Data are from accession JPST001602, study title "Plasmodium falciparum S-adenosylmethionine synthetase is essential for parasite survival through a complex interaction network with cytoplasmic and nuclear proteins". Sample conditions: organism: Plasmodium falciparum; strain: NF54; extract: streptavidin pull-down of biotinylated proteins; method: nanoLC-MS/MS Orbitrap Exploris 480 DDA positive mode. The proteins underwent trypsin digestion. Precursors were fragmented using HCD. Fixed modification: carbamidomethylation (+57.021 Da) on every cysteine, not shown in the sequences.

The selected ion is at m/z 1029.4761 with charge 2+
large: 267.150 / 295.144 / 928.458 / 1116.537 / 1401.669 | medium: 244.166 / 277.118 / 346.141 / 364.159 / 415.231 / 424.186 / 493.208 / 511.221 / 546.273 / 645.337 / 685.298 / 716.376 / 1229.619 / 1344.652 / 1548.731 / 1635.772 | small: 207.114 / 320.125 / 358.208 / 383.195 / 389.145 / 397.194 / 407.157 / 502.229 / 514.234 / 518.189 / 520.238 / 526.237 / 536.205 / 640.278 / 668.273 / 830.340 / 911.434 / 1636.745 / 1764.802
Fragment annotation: none
Top hit: not identified
Observed mass: 2056.938 Da